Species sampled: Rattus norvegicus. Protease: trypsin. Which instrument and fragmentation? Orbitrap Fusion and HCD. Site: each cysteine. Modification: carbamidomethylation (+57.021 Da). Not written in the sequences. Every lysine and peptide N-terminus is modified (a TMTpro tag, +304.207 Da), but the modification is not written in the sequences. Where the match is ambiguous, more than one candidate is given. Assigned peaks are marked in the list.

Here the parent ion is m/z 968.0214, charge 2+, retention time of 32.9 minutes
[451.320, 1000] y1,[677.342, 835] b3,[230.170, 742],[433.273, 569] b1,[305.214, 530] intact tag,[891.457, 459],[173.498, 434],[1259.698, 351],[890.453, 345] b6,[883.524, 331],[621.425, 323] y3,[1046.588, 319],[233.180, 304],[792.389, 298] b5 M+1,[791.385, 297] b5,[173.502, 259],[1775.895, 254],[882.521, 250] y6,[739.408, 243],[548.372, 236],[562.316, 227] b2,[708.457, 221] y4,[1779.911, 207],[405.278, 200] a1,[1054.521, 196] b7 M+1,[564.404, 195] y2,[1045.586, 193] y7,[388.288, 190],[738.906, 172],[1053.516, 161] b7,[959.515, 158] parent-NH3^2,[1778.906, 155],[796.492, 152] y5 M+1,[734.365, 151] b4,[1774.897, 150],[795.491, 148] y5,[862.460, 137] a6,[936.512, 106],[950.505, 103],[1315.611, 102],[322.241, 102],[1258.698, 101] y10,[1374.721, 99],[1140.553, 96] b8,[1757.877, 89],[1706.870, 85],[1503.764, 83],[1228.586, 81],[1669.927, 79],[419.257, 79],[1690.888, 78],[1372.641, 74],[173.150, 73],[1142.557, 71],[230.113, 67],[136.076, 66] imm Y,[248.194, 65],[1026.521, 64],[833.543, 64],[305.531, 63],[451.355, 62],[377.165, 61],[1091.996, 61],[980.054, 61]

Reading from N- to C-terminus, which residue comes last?
Residue: lysine (K).

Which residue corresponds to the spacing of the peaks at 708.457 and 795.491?
The distance between the peaks is 87.034, which fits the residue mass of serine (S), 87.032.

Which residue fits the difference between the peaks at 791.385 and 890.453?
The step is 99.068; valine (V) has residue mass 99.068 and matches it.

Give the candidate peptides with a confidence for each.
QEDGGVYSSSGLK
Match confidence: almost certain
Lower-ranked matches: none in contention

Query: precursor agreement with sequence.
Error in ppm: +2.1 (calculated m/z 968.0194).

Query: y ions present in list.
y1, y2, y3, y4, y5, y6, y7 and y10.

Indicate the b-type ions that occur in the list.
b1, b2, b3, b4, b5, b6, b7 and b8.

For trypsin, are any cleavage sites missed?
Zero missed sites.